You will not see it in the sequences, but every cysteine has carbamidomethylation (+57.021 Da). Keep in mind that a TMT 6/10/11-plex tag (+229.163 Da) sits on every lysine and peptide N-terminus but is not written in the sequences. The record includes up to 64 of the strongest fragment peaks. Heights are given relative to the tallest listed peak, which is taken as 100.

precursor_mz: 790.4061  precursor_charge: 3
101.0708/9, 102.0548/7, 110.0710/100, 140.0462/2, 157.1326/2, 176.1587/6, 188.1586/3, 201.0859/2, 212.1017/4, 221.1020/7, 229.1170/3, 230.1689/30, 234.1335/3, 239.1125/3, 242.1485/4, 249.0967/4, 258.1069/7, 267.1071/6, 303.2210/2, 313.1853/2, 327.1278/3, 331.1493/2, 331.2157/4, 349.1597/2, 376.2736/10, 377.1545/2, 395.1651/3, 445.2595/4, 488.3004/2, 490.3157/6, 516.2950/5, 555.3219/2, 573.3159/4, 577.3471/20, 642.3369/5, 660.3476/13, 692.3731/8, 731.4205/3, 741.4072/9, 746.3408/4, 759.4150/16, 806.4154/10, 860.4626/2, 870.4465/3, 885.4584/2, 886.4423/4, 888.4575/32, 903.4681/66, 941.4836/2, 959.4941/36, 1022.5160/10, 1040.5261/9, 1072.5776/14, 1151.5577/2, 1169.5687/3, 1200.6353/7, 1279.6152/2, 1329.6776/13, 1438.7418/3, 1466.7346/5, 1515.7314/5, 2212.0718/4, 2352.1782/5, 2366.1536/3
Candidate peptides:
- TNAGSVEAIQEHPNDSNK | confident
Formula: C93[13C]8H163N27[15N]2O36
Precursor mass error: -2.5 ppm
Share of listed intensity explained: 92%
Backbone bonds with an ion: 17 of 17
From protein: Lethal giant larvae homologue 2 domain-containing protein (NEMVEDRAFT_v1g85009, A7RKR7)
Position in protein: 186-203
Species: Nematostella vectensis
Measured neutral mass: 2368.196 Da
Order not shown by the fragments: none
Marked peaks:
| m/z | ion |
|---|---|
| 376.2736 | y(1) +K |
| 490.3157 | y(2) +N |
| 577.3471 | y(3) +S |
| 692.3731 | y(4) +D |
| 806.4154 | y(5) +N |
| 903.4681 | y(6) +P |
| 1040.5261 | y(7) +H |
| 1169.5687 | y(8) +E |
| 331.2157 | b(1) +T |
| 445.2595 | b(2) +N |
| 516.2950 | b(3) +A |
| 573.3159 | b(4) +G |
| 660.3476 | b(5) +S |
| 759.4150 | b(6) +V |
| 888.4575 | b(7) +E |
| 959.4941 | b(8) +A |
| 1072.5776 | b(9) +I |
| 1200.6353 | b(10) +Q |
| 1329.6776 | b(11) +E |
| 1466.7346 | b(12) +H |
| 885.4584 | y(6)-18 |
| 886.4423 | y(6)-17 |
| 1022.5160 | y(7)-18 |
| 1151.5577 | y(8)-18 |
| 1279.6152 | y(9)-18 |
| 642.3369 | b(5)-18 |
| 741.4072 | b(6)-18 |
| 870.4465 | b(7)-18 |
| 941.4836 | b(8)-18 |
| 303.2210 | a(1) |
| 488.3004 | a(3) |
| 731.4205 | a(6) |
| 860.4626 | a(7) |
| 1438.7418 | a(12) |
| 201.0859 | internal EA |
| 212.1017 | internal PN |
| 229.1170 | internal VE |
| 239.1125 | internal EH-28 |
| 242.1485 | internal IQ |
| 249.0967 | internal EH-18 |
| 258.1069 | internal QE |
| 267.1071 | internal EH |
| 313.1853 | internal AIQ |
| 327.1278 | internal PND |
| 349.1597 | internal HPN |
| 377.1545 | internal QEH-18 |
| 395.1651 | internal QEH |
| 101.0708 | Imm-Q |
| 102.0548 | Imm-E |
| 110.0710 | Imm-H |
| 230.1689 | whole tag |

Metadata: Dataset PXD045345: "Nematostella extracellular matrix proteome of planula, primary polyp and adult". The biological source of the sample is Nematostella vectensis. Conditions of this sample: material: decellularized mesoglea (extracellular matrix). Proteins were cut into peptides with trypsin. Measurements were performed with Q Exactive as the instrument.